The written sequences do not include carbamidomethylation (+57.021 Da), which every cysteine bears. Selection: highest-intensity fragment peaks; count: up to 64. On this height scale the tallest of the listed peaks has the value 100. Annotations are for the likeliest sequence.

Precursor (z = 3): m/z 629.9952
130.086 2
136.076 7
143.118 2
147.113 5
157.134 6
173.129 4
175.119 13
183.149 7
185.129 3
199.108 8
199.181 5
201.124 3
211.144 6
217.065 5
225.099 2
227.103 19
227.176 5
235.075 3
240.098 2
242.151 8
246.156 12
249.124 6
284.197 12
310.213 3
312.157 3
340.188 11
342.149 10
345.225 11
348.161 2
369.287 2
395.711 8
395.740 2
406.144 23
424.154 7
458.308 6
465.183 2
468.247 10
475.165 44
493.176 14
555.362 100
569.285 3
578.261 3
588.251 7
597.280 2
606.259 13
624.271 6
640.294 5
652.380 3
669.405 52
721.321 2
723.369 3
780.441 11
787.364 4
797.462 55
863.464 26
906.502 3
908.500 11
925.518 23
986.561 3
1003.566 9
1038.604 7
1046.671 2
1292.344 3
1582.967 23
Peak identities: {"y1 +R": 175.12, "y2 +A": 246.16, "y3 +V": 345.23, "y4 +L": 458.31, "y5 +P": 555.36, "y6 +N": 669.41, "y7 +Q": 797.46, "y8 +Q": 925.52, "y9 +L": 1038.60, "b3 +EFM[Oxidation]": 424.15, "b5 +SL": 624.27, "b6 +P": 721.32, "y6-NH3": 652.38, "y7-NH3": 780.44, "y8-NH3": 908.50, "b3-H2O": 406.14, "b4-H2O": 493.18, "b5-H2O": 606.26, "a2": 249.12, "internal SL-CO": 173.13, "internal LP-CO": 183.15, "internal PE-CO": 199.11, "internal SL": 201.12, "internal LP": 211.14, "internal M[Oxidation]S-H2O": 217.07, "internal PE": 227.10, "internal M[Oxidation]S": 235.08, "internal LQ": 242.15, "internal LVA": 284.20, "internal PLV": 310.21, "internal LPE": 340.19, "internal M[Oxidation]SL": 348.16, "internal PELQ": 468.25}
Call: EFM[Oxidation]SLPELQQNPLVAR (confident, 99%)
Modified residues: oxidation on M3; Share of listed intensity explained: 70%; Bond coverage: 12 of 15; Neutral mass: 1886.964 Da; Order not shown by the fragments: E1-M3, S4-L5

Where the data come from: Sample: Schistosoma mansoni. Digestion of the proteins employed trypsin.